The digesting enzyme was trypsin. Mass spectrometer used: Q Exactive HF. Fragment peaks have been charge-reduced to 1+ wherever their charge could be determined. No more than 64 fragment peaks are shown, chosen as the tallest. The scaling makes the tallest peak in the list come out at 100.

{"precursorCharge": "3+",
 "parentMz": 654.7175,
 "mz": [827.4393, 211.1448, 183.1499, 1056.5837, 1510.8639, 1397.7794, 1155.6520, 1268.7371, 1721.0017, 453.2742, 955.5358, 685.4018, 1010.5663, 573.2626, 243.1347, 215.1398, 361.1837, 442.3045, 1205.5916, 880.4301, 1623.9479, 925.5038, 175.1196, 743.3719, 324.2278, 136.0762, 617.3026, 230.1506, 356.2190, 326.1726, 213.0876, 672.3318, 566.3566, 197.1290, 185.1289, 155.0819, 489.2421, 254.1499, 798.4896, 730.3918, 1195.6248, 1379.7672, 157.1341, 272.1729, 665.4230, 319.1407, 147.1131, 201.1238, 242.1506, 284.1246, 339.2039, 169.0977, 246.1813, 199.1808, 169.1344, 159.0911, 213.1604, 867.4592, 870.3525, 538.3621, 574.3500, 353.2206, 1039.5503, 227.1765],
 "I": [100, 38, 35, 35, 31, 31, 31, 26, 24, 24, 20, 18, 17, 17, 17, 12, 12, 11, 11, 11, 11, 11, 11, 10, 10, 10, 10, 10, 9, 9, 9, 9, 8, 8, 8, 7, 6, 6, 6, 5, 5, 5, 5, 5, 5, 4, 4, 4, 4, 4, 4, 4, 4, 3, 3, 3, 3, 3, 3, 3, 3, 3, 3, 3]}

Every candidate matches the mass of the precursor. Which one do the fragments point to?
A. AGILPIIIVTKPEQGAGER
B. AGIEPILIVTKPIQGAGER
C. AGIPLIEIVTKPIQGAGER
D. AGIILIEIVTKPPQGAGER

Candidate C: AGIPLIEIVTKPIQGAGER. Totals of matched b and y ions: 8 for A, 12 for B, 16 for C and 6 for D.

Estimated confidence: 0.99
Peaks accounted for: 175.1196 [y1]; 361.1837 [y3]; 489.2421 [y5]; 617.3026 [y6]; 730.3918 [y7]; 827.4393 [y8]; 955.5358 [y9]; 1056.5837 [y10]; 1155.6520 [y11]; 1268.7371 [y12]; 1397.7794 [y13]; 1510.8639 [y14]; 1623.9479 [y15]; 1721.0017 [y16]; 242.1506 [b3]; 339.2039 [b4]; 1039.5503 [y10-NH3]; 1379.7672 [y13-H2O]; 183.1499 [internal IP-CO]; 199.1808 [internal LI-CO]; 201.1238 [internal VT]; 211.1448 [internal IP]; 213.1604 [internal IV]; 215.1398 [internal IE-CO]; 227.1765 [internal LI]; 230.1506 [internal TK]; 243.1347 [internal IE]; 324.2278 [internal IPL]; 356.2190 [internal LIE]; 442.3045 [internal IVTK]; 453.2742 [internal PLIE]; 566.3566 [internal PLIEI]; 665.4230 [internal PLIEIV]